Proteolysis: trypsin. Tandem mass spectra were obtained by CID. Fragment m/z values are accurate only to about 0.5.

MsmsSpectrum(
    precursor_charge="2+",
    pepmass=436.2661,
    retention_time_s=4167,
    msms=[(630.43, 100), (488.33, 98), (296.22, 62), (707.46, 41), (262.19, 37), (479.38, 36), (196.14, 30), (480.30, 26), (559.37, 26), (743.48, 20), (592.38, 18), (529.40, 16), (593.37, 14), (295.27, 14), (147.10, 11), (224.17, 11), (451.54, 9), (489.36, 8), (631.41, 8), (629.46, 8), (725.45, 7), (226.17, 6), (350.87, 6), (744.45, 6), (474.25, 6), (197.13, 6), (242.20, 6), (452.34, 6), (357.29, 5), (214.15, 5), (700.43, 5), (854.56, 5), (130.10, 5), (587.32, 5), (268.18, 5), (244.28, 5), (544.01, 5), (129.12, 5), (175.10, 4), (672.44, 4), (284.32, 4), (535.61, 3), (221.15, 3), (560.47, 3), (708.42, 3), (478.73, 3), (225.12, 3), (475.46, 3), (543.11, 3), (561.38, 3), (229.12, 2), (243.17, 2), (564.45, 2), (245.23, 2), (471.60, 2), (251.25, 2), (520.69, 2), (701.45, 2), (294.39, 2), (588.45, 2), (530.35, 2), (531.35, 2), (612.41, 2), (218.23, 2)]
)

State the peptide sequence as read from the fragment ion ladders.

The neutral mass calculated from the precursor m/z 436.2661 and charge 2+ is 870.518 Da.

y series, reading in from the C-terminus, initial value water plus a proton (19.018):
y1 147.10: +128.08 = K/Q
y2 262.19: +115.09 = D
y4 488.33: +226.14 = possibly E + P, or L/I + L/I (order not shown)
y5 559.37: +71.04 = A
y6 630.43: +71.06 = A
y7 743.48: +113.05 = L/I
Between the last y ion and the whole peptide (MH+): 128.04 = K/Q

Putting the steps together: (K/Q)LAA[226.14]D(K/Q). This is not a full sequence. L stands for leucine or isoleucine, which have the same mass.

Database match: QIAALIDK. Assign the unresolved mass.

226.14 = LI (calculated 226.168)
Peptide mass: 870.517 Da (calculated).

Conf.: near certain
Identified fragments: y6 (630.43), y4 (488.33), b3-NH3 (296.22), b7-H2O (707.46), y2 (262.19), b5-H2O (479.38), y5 (559.37), y7 (743.48), b6-H2O (592.38), b3-H2O (295.27), y1 (147.10), b2-H2O (224.17), y4 13C (489.36), y6 13C (631.41), y7 13C (744.45), b2 (242.20), y3-H2O (357.29), a2 (214.15), y1-NH3 (130.10), y1-H2O (129.12), y5 13C (560.47), y6-H2O (612.41)